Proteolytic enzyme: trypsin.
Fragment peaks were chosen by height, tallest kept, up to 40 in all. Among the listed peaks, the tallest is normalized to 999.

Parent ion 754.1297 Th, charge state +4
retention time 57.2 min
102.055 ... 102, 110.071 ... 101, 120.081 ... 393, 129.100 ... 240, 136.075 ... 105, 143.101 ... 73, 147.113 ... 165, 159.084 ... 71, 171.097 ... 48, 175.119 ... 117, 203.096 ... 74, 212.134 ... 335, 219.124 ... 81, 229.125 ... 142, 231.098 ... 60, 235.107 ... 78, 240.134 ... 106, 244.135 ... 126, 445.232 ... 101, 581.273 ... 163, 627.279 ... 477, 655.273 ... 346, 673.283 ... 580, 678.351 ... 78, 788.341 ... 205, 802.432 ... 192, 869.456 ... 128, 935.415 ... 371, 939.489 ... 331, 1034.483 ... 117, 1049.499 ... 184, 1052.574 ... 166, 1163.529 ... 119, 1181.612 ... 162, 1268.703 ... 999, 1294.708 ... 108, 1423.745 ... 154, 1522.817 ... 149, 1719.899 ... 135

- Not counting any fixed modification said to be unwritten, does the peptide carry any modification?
  No reportable modification.

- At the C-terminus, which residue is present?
  Residue: lysine (K).

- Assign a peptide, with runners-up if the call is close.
  1. VNDKDTDFVELNTVELEIHEADIAGVK	99%

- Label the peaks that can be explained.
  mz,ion
120.081,imm F
935.415,b8
939.489,y9
788.341,b7
802.432,y8
1052.574,y10
147.113,y1
1181.612,y11
1423.745,y13
1522.817,y14
229.125,b4++
1719.899,y16-H2O
869.456,y16++
1163.529,b10
1034.483,b9
1294.708,y12
102.055,imm E
110.071,imm H

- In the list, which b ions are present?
  b4, b7, b8, b9 and b10.